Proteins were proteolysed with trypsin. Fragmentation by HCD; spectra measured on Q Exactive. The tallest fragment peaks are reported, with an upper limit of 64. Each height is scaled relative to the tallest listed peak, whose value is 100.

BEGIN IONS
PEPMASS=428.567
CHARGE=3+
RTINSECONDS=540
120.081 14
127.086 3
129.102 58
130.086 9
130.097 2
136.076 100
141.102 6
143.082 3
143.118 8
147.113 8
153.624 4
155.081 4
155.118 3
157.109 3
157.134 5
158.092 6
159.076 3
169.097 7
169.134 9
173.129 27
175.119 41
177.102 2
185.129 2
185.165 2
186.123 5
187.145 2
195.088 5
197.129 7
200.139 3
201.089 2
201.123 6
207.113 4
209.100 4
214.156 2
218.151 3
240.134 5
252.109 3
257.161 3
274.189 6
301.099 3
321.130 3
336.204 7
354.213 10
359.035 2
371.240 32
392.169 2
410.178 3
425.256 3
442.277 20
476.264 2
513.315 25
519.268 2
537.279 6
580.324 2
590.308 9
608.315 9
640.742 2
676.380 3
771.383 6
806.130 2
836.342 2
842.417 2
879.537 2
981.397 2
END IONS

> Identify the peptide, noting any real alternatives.
VVHGGSAYAAPVR
Chance of being right: 0.99
Other candidates: none

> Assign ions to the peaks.
136.08 [Y immonium], 175.12 [y1], 371.24 [y3], 513.32 [y5], 442.28 [y4], 354.21 [y3-NH3], 608.32 [b7], 590.31 [b7-H2O], 169.13 [int(PV-CO)], 336.20 [b3], 169.10 [int(AP)], 197.13 [int(PV)], 537.28 [b6], 158.09 [y1-NH3], 771.38 [b8], 274.19 [y2], 141.10 [int(AP-CO)], 195.09 [int(HG)], 186.12 [y3 2+], 240.13 [int(AAP)], 252.11 [int(HGG)], 676.38 [y6], 143.08 [int(AA)], 157.11 [y1-H2O], 425.26 [y4-NH3], 159.08 [int(SA)], 257.16 [y5 2+], 580.32 [a7], 519.27 [b6-H2O], 842.42 [b9]

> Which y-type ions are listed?
y1, y2, y3, y4, y5 and y6.

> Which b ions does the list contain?
b3, b6, b7, b8 and b9.

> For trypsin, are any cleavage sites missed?
None present.